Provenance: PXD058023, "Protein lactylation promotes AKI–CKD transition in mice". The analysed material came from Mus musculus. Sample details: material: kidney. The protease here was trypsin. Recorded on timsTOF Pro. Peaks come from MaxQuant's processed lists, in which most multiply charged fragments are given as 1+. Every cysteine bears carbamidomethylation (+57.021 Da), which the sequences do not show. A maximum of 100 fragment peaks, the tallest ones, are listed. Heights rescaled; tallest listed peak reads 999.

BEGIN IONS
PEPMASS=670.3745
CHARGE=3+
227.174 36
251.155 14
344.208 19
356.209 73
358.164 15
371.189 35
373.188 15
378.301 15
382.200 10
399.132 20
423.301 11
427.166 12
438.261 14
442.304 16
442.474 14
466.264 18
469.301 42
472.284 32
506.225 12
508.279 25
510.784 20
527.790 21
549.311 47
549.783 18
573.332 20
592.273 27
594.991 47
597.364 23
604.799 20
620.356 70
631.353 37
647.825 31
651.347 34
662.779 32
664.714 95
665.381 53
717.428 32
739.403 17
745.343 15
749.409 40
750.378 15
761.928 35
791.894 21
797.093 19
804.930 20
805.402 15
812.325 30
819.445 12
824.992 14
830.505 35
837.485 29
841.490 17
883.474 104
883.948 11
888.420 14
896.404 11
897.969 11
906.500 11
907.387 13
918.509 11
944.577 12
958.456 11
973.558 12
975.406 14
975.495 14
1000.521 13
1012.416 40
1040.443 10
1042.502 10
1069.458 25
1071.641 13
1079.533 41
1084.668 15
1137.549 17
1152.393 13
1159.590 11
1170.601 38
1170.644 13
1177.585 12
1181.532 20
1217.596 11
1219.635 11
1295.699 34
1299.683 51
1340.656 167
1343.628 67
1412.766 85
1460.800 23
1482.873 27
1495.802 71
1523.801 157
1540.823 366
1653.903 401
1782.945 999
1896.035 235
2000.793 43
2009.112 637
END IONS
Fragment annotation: 549.311 [y_4]; 620.356 [y_5]; 1170.644 [y_9]; 1299.683 [y_10]; 1412.766 [y_11]; 1540.823 [y_12]; 1653.903 [y_13]; 1782.945 [y_14]; 594.991 [y_14^3]; 1896.035 [y_15]; 227.174 [b_2]; 469.301 [b_4]; 597.364 [b_5]; 631.353 [b_10^2]; 1460.800 [b_12]; 1523.801 [y_12-NH3]; 883.474 [y_14-NH3^2]; 664.714 [prec-NH3^3]; 2009.112 [prec]
Proposed sequence: LLEIQLEHAK(hib)QAFVQR
Confidence: 90%
Formula: C91H149N25O26; Explained intensity: 65%; From protein: Electrogenic aspartate/glutamate antiporter SLC25A13, mitochondrial (Slc25a13, Q9QXX4); Position in protein: 155-170; Organism: Mus musculus; Specificity: one end was not made by the enzyme